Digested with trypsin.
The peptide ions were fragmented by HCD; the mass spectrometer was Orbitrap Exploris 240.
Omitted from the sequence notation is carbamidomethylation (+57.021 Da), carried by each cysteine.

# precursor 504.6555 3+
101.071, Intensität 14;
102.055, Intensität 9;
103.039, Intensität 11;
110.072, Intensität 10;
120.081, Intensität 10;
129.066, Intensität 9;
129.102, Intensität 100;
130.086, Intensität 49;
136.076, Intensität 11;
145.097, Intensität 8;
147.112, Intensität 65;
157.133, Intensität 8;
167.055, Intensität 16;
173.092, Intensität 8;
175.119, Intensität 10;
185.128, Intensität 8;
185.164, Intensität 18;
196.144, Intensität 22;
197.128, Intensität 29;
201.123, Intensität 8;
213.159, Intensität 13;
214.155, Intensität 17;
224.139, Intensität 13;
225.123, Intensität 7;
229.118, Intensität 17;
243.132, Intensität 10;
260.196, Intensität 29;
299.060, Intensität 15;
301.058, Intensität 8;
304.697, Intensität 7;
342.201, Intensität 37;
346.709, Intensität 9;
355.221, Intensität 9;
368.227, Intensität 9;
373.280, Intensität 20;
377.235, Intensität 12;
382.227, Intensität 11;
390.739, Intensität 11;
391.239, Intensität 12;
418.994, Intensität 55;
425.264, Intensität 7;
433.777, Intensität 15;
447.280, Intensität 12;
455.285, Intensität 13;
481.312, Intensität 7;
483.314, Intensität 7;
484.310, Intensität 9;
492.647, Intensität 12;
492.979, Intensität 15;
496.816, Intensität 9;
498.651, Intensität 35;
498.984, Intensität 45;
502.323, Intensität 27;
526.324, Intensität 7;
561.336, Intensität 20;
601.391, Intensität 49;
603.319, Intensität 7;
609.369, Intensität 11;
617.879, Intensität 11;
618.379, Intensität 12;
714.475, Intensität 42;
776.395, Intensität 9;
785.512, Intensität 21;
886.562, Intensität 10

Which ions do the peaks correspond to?
147.112 -> y1 +K, 260.196 -> y2 +L, 373.280 -> y3 +L, 502.323 -> y4 +E, 601.391 -> y5 +V, 714.475 -> y6 +L, 785.512 -> y7 +A, 886.562 -> y8 +T, 129.102 -> y1-H2O, 130.086 -> y1-NH3, 484.310 -> y4-H2O, 224.139 -> b2-H2O, 225.123 -> b2-NH3, 481.312 -> b4-NH3, 609.369 -> b5-NH3, 304.697 -> b5-H2O 2+, 355.221 -> b6-H2O 2+, 390.739 -> b7-H2O 2+, 447.280 -> b8-H2O 2+, 496.816 -> b9-H2O 2+, 561.336 -> b10-H2O 2+, 617.879 -> b11-H2O 2+, 101.071 -> a1, 214.155 -> a2, 498.651 -> parent-H2O 3+, 498.984 -> parent-NH3 3+, 145.097 -> int(TA-CO), 157.133 -> int(AL-CO), 173.092 -> int(TA), 185.128 -> int(AL), 185.164 -> int(LV-CO), 201.123 -> int(VE-CO), 213.159 -> int(LV), 229.118 -> int(VE), 243.132 -> int(EL), 342.201 -> int(LVE), 455.285 -> int(LVEL), 102.055 -> immonium E, 618.379 -> b11-H2O 2+ isotope

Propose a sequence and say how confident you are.
1) QIKKQTALVELLK - 99%

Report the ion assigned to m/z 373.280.
m/z 373.280: y3, the last 3 residues (LLK), charge 1+.